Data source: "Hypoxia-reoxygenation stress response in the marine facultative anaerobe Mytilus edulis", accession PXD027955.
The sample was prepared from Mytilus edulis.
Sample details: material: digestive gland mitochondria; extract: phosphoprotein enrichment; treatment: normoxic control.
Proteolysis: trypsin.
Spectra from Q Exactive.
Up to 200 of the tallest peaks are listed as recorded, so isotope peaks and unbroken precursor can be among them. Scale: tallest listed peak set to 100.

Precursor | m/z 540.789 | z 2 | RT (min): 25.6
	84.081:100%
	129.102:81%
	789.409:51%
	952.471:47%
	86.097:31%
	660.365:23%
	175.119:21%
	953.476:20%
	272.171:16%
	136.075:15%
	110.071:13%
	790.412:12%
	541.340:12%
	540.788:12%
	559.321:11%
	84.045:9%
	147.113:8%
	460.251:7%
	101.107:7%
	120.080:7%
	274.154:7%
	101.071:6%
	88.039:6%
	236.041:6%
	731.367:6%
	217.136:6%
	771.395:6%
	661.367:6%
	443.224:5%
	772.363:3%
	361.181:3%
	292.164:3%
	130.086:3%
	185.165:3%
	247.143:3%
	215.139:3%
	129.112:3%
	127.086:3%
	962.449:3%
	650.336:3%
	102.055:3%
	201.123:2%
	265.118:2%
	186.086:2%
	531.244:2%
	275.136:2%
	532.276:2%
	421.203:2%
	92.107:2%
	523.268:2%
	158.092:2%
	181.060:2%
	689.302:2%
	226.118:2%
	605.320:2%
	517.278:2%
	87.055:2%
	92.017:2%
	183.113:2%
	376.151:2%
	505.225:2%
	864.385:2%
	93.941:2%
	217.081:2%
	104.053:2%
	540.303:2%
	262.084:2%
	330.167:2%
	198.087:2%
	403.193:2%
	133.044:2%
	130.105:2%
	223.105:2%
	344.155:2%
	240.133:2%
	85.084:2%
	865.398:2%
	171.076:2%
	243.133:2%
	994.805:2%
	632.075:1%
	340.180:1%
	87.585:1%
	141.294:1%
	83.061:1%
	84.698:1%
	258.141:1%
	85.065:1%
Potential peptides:
1) KYETVVGER - almost certain
Mods: none
Calculated monoisotopic mass: 1079.5611 Da
Share of listed intensity explained: 57%
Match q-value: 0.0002
Protein: ATP-binding cassette sub-family B member 6 (MEDL_62644, A0A8S3V123)
Position in protein: 710-718
Species: Mytilus edulis
Neutral mass: 1079.563 Da
Peak assignments: 84.045 = imm E-H2O, 84.081 = imm K-NH3, 85.084 = imm K-NH3 iso1, 101.107 = a1, 102.055 = imm E, 129.112 = imm R, 136.075 = imm Y, 158.092 = y1-NH3, 175.119 = y1, 274.154 = b2-H2O, 275.136 = b2-NH3, 292.164 = b2, 330.167 = int. ETV, 344.155 = y3-NH3, 361.181 = y3, 403.193 = b3-H2O, 421.203 = b3, 443.224 = y4-NH3, 460.251 = y4, 505.225 = b4-NH3, 532.276 = precursor-NH3(2+), 540.788 = precursor(2+), 559.321 = y5, 660.365 = y6, 661.367 = y6 iso1, 771.395 = y7-H2O, 789.409 = y7, 790.412 = y7 iso1, 952.471 = y8, 953.476 = y8 iso1